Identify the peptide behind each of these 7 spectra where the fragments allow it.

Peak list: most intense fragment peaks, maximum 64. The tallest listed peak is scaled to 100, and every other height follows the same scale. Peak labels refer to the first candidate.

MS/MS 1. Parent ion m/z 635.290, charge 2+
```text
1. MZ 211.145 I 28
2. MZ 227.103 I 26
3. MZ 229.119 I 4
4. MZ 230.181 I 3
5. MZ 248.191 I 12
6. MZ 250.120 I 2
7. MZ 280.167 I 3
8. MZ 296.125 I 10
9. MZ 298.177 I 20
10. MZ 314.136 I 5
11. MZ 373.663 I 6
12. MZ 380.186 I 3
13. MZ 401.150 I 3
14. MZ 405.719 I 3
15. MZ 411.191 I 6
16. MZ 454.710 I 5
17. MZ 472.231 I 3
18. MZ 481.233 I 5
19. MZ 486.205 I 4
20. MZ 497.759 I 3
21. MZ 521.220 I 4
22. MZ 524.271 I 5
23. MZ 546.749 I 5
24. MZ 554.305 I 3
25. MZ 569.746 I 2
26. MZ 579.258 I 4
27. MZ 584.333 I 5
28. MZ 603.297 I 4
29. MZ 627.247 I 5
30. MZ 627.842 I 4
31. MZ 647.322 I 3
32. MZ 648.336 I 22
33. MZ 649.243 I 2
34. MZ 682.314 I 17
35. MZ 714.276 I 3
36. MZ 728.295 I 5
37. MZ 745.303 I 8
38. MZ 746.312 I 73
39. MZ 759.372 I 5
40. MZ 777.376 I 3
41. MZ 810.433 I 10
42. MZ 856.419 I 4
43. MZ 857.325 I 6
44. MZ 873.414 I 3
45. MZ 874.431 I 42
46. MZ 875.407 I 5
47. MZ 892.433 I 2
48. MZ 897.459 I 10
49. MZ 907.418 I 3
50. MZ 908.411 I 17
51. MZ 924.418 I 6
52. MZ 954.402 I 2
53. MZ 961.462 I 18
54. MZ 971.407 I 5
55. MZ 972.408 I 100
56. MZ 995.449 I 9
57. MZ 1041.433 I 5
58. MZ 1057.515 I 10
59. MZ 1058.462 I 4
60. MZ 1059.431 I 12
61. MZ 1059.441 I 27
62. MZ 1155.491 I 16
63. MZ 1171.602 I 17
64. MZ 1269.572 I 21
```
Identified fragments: 211.145 b2+ | 227.103 PE internal | 230.181 y2-H2O+ | 248.191 y2+ | 280.167 b3-H2O+ | 296.125 SPE-H2O internal | 298.177 b3+ | 314.136 SPE internal | 373.663 y6++ | 411.191 PSPE internal | 481.233 y9-H3PO4++ | 521.220 y9-H2O++ | 524.271 b5+ | 569.746 y10-H2O++ | 603.297 p-CH4SO++ | 648.336 y6-H3PO4+ | 682.314 y6-CH4SO+ | 728.295 y6-H2O+ | 746.312 y6+ | 777.376 y7-H3PO4+ | 874.431 y8-H3PO4+ | 908.411 y8-CH4SO+ | 924.418 b9-H3PO4+ | 954.402 y8-H2O+ | 961.462 y9-H3PO4+ | 972.408 y8+ | 1041.433 y9-H2O+ | 1059.441 y9+ | 1269.572 p+
Proposed peptide: LPSPEPSM[Oxidation]S[Phospho]PK[Label:2H(4)]
Assignment confidence: high, 90%
Other contenders: LPSPEPS[Phospho]M[Oxidation]SPK[Label:2H(4)] (very low, 5%)
Chemical formula: C51H81[2H]4N12O21PS
Calculated mass: 1268.5662 Da
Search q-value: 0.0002
Order taken from the database: L1-P2, P4-E5, P6-S9, P10-K11

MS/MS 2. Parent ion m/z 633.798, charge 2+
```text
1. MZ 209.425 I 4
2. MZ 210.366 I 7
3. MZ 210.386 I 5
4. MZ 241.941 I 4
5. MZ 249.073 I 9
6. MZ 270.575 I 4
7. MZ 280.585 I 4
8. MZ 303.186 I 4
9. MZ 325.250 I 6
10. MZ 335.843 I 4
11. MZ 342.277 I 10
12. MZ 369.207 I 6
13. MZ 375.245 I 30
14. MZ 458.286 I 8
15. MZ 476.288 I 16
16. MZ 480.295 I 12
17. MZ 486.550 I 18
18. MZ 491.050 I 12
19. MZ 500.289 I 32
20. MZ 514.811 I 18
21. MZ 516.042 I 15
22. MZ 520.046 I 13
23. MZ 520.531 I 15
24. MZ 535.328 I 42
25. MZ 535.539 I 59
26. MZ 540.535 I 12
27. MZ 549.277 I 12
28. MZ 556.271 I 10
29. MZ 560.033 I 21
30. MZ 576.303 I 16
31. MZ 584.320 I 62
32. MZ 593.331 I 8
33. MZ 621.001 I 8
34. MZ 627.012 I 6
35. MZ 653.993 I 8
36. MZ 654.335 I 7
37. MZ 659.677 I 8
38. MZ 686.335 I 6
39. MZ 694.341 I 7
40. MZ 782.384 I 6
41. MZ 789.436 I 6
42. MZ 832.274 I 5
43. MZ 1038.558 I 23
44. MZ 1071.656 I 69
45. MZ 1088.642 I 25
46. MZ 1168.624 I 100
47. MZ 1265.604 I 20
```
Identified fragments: 375.245 y3+ | 458.286 y4-H3PO4+ | 789.436 y6+
Proposed peptide: NS[Phospho]PVTK[Label:2H(4)]T[Phospho]PPR[Label:13C(6)]
Assignment confidence: very low, 30%
Other contenders: NS[Phospho]PVT[Phospho]K[Label:2H(4)]TPPR[Label:13C(6)] (very low, 25%)

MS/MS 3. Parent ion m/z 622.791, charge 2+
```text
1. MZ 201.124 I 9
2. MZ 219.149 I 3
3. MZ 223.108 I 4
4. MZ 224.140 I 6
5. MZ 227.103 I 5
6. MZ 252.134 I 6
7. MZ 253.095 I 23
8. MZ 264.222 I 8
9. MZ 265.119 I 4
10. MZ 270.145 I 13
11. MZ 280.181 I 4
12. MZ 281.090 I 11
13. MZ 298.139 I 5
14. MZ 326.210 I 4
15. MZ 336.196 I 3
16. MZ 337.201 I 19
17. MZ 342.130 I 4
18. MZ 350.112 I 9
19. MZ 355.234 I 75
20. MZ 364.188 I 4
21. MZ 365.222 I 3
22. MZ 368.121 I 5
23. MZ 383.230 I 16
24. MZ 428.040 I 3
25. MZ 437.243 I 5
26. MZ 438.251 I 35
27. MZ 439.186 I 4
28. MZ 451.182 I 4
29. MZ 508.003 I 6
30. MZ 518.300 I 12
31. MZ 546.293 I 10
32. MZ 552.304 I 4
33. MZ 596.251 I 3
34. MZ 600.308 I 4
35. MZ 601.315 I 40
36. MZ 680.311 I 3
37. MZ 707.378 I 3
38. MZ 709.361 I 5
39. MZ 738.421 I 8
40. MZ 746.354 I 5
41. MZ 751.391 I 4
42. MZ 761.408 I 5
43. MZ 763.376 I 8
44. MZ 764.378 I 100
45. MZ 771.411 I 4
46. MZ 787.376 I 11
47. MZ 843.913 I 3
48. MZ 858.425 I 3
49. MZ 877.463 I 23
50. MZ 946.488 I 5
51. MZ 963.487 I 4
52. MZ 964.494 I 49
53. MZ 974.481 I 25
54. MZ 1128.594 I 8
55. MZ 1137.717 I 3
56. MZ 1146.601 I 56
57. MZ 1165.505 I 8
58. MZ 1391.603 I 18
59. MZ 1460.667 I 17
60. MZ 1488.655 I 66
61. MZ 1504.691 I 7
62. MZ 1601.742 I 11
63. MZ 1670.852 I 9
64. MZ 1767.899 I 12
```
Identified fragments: 201.124 IS internal | 253.095 a2+ | 265.119 YT internal | 270.145 b3-H3PO4+ | 280.181 y2+ | 281.090 b2+ | 337.201 y3+ | 350.112 b3-H2O+ | 364.188 SLY internal | 368.121 b3+ | 383.230 b4-H3PO4+ | 438.251 y4+ | 451.182 YTGE internal | 546.293 b5-H3PO4+ | 601.315 y5+ | 709.361 b6-H3PO4+ | 764.378 y6+ | 877.463 y7+ | 946.488 y8-H2O+ | 964.494 y8+
Proposed peptide: S[Phospho]ISLYYTGEK[Label:2H(4)]
Assignment confidence: very high, 99%
Other contenders: none in contention
Chemical formula: C53H78[2H]4N11O21P
Calculated mass: 1243.5675 Da
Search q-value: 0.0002
Order taken from the database: S1-I2, E9-K10

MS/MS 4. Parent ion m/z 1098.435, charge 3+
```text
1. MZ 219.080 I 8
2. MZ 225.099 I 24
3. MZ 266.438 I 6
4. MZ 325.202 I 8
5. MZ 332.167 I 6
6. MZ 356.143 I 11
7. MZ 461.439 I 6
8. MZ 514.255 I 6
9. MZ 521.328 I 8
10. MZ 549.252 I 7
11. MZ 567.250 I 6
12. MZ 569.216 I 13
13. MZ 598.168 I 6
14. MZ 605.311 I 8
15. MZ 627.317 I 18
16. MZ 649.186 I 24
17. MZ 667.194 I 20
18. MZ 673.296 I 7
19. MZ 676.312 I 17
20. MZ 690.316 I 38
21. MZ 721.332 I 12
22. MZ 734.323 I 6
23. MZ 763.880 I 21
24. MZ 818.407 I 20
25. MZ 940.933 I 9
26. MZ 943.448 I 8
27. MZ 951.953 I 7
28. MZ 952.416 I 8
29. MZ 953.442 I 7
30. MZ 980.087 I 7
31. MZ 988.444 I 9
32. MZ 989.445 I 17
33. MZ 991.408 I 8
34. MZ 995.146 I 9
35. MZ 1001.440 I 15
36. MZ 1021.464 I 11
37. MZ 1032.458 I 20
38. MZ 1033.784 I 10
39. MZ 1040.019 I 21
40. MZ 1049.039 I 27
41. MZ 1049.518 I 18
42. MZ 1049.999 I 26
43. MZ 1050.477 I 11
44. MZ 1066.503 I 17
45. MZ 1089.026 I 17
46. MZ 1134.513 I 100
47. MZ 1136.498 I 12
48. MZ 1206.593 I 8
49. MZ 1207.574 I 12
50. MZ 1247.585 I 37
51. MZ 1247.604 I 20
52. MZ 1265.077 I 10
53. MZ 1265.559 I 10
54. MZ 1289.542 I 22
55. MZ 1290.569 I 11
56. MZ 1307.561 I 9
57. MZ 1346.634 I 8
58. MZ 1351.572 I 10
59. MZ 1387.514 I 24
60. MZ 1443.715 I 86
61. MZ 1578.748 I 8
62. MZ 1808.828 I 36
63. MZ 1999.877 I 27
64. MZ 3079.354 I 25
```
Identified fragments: 219.080 MS internal | 225.099 b2+ | 356.143 b3+ | 569.216 b6-H3PO4+ | 649.186 b6-H2O+ | 667.194 b6+ | 673.296 y6-NH3+ | 690.316 y6+ | 763.880 y15-H3PO4++ | 818.407 y7+ | 1134.513 y11+ | 1247.585 y12+ | 1265.077 y26-H3PO4++ | 1387.514 b15-H3PO4+ | 1443.715 y14+ | 1808.828 y17+
Proposed peptide: SHMSGS[Phospho]PGPGGS[Phospho]NTAPST[Phospho]PVIGGSDKPGMEEK
Assignment confidence: very low, 30%
Other contenders: SHMS[Phospho]GSPGPGGS[Phospho]NTAPST[Phospho]PVIGGSDKPGMEEK (very low, 20%); SHMSGS[Phospho]PGPGGSNT[Phospho]APST[Phospho]PVIGGSDKPGMEEK (very low, 10%); SHMSGS[Phospho]PGPGGSNTAPS[Phospho]T[Phospho]PVIGGSDKPGMEEK (very low, 10%)

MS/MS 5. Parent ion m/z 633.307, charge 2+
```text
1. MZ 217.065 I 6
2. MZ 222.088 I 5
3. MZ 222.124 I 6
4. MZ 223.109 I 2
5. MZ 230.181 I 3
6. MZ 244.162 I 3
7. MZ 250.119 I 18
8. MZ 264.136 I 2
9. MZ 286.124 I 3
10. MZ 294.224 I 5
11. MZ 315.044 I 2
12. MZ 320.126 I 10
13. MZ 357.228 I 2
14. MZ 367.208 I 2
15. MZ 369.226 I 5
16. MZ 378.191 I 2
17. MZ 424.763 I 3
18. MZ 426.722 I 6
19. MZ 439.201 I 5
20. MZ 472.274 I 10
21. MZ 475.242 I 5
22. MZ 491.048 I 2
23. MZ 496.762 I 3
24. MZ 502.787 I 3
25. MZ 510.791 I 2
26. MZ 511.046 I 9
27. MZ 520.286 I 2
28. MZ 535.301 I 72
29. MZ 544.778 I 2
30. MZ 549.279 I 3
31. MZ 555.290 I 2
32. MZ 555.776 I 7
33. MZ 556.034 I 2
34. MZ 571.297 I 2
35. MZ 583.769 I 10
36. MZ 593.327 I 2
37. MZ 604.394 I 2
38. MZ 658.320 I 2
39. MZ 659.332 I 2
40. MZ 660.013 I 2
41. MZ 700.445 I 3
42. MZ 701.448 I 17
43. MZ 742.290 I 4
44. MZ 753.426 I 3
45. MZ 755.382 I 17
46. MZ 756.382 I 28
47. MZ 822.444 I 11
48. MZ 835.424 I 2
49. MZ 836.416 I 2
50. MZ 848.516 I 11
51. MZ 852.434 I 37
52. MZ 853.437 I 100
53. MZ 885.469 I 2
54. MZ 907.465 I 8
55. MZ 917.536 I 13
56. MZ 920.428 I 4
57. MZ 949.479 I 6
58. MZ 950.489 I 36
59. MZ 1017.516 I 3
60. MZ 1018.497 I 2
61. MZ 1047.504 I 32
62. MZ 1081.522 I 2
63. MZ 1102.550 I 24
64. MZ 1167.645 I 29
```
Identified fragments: 320.126 b3-H3PO4+ | 424.763 y7++ | 472.274 y4+ | 604.394 y5+ | 701.448 y6+ | 848.516 y7+ | 917.536 y8-H2O+
Proposed peptide: S[Phospho]YSFPK[Label:2H(4)]PGHR[Label:13C(6)]
Assignment confidence: low, 50%
Other contenders: SYS[Phospho]FPK[Label:2H(4)]PGHR[Label:13C(6)] (very low, 25%)

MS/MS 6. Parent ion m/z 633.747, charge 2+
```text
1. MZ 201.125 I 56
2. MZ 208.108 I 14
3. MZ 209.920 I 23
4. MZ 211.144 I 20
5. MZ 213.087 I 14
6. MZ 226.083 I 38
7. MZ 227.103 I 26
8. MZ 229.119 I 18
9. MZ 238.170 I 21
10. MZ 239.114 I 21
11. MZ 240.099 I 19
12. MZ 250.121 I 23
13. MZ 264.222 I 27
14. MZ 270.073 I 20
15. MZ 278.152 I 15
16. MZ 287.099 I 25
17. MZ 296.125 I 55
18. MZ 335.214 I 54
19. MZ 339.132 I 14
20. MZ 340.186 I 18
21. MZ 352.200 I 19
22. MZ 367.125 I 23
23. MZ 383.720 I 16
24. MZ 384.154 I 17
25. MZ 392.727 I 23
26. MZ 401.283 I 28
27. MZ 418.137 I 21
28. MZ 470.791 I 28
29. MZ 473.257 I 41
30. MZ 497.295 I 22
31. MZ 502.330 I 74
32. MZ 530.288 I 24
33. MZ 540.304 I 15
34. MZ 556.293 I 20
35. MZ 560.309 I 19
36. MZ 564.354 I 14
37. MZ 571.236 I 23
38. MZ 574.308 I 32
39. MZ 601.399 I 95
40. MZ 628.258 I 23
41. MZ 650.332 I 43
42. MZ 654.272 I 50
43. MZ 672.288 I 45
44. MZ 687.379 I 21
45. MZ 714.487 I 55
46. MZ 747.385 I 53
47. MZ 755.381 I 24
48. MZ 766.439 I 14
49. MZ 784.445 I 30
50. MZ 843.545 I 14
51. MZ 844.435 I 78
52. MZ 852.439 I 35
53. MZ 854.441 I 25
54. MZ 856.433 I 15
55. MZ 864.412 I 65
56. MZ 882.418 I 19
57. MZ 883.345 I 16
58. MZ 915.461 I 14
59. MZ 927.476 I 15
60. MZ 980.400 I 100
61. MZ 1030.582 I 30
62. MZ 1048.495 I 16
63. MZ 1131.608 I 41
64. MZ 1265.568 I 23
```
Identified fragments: 270.073 b3-NH3+ | 287.099 b3+ | 335.214 y3+ | 367.125 b4-NH3+ | 384.154 b4+ | 571.236 y5-H3PO4+ | 672.288 y6-H3PO4+ | 882.418 y8-H3PO4+ | 883.345 y7+ | 980.400 y8+
Proposed peptide: GNDPLTS[Phospho]S[Phospho]PGR[Label:13C(6)]
Assignment confidence: moderate, 65%
Other contenders: none in contention

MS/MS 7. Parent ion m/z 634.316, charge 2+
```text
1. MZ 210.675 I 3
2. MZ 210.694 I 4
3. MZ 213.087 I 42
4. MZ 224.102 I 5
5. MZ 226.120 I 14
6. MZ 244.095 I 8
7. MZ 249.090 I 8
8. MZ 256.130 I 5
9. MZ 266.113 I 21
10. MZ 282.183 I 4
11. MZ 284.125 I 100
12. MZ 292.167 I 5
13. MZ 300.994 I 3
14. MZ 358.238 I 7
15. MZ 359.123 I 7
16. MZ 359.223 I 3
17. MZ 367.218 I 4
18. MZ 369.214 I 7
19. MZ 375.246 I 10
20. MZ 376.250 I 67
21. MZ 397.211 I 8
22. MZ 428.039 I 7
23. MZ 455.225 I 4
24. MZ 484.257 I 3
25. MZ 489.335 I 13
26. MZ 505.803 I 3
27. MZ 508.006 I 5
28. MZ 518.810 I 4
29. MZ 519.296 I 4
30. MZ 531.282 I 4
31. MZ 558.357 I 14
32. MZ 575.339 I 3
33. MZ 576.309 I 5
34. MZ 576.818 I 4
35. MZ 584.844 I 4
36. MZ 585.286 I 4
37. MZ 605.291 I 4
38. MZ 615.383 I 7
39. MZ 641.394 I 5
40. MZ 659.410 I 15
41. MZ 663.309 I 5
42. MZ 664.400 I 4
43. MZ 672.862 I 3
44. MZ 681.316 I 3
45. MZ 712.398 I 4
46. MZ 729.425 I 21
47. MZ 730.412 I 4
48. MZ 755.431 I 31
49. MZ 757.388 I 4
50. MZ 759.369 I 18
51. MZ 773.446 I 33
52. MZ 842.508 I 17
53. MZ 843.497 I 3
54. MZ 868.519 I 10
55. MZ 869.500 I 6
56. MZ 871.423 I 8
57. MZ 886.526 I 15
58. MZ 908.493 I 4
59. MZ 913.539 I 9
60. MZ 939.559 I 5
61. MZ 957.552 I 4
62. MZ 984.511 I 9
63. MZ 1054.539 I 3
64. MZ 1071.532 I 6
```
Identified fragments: 213.087 b2+ | 226.120 PQ internal | 256.130 a3+ | 266.113 b3-H2O+ | 282.183 PAL internal | 284.125 b3+ | 358.238 y3-H2O+ | 359.223 y3-NH3+ | 369.214 a4+ | 376.250 y3+ | 397.211 b4+ | 489.335 y4+ | 558.357 y5-H3PO4+ | 659.410 y6-H3PO4+ | 681.316 b7-H3PO4+ | 757.388 y6+ | 773.446 y7-H3PO4+ | 871.423 y7+ | 886.526 y8-H3PO4+ | 984.511 y8+
Proposed peptide: DPALNTS[Phospho]LPQK[Label:2H(4)]
Assignment confidence: moderate, 70%
Other contenders: DPALNT[Phospho]SLPQK[Label:2H(4)] (very low, 25%)

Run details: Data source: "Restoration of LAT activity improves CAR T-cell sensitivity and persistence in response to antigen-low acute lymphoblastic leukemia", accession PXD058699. Material from Homo sapiens was analysed. Digestion enzyme: trypsin. Instrument used: Q Exactive HF-X. Fragment peaks have been charge-reduced to 1+ wherever their charge could be determined.